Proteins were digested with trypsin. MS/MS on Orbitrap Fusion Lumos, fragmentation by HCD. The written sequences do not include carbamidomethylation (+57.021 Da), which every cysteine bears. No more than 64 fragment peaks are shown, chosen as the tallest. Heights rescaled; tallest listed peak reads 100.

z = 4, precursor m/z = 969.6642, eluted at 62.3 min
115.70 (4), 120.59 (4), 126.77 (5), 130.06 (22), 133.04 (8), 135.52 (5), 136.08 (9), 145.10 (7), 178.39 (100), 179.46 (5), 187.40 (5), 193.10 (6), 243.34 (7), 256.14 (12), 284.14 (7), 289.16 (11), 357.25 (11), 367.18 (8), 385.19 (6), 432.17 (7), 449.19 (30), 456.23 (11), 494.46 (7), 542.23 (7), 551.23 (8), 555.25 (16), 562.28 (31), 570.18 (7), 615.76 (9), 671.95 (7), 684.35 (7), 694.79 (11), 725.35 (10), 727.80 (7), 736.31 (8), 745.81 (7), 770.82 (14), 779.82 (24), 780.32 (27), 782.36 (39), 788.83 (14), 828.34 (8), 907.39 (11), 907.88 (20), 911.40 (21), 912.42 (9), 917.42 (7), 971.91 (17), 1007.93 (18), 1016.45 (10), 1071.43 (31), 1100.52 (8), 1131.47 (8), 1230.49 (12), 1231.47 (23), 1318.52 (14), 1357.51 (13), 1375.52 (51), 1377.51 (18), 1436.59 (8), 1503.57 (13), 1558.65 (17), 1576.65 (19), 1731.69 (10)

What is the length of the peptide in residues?
It has 33 residues.

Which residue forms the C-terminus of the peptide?
The residue is arginine (R).

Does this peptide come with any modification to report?
No modification to report.

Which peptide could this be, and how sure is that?
TCHRPSCTTEGTTSPWTAIDLQGSCCEGYLCNR
Confidence in the match: 0.99

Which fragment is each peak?
289.16 = y2+, 449.19 = y3+, 562.28 = y4+, 725.35 = y5+, 782.36 = y6+, 911.40 = y7+, 1071.43 = y8+, 1231.47 = y9+, 1318.52 = y10+, 1375.52 = y11+, 1503.57 = y12+, 1731.69 = y14+, 555.25 = b4+, 551.23 = b9++, 1230.49 = b10+, 615.76 = b10++, 694.79 = b12++, 1576.65 = b14+, 788.83 = b14++, 1016.45 = b18++, 432.17 = y3-NH3+, 1357.51 = y11-H2O+, 542.23 = b9-H2O++, 736.31 = b13-H2O++, 1558.65 = b14-H2O+, 779.82 = b14-H2O++, 780.32 = b14-NH3++, 828.34 = b15-H2O++, 971.91 = b17-H2O++, 1007.93 = b18-NH3++, 256.14 = internal-PW-CO, 284.14 = internal-PW, 367.18 = internal-PWT-H2O, 385.19 = internal-PWT, 456.23 = internal-PWTA, 133.04 = immonium C(cam), 136.08 = immonium Y

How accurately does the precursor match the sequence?
Theory gives m/z 969.6629; the error is then +1.3 ppm.

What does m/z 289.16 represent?
m/z 289.16: y2+, the last 2 residues (NR), charge 1+.